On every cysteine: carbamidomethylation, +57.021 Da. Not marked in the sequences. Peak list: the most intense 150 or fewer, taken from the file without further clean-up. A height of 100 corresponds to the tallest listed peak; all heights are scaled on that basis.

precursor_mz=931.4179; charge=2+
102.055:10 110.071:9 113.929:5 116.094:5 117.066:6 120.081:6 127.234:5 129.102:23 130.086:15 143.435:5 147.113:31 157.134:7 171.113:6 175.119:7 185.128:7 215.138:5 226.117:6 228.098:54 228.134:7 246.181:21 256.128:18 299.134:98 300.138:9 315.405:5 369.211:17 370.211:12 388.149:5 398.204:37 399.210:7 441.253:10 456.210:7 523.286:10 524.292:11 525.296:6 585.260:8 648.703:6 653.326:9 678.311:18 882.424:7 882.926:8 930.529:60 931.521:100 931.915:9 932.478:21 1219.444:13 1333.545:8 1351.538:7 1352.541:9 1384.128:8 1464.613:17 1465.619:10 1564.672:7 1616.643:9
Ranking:
* (fo)-AQAVLEEDHYGMEDVK (40%)
Peak labels: 102.055 is imm E, 110.071 is imm H, 129.102 is y1-H2O, 130.086 is y1-NH3, 147.113 is y1, 171.113 is internal AV, 228.098 is b2, 246.181 is y2, 299.134 is b3, 300.138 is b3 M+1, 398.204 is b4, 399.210 is b4 M+1, 678.311 is y6, 1333.545 is y11-H2O, 1351.538 is y11, 1352.541 is y11 M+1, 1464.613 is y12, 1465.619 is y12 M+1, 1616.643 is b14

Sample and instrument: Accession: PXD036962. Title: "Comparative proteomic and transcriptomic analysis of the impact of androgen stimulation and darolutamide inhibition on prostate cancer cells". The sample was sourced from Homo sapiens. The sample: strain: VCaP; material: prostate cancer cell line. Peptides were generated by digestion with trypsin. Acquired on Q Exactive Plus with HCD.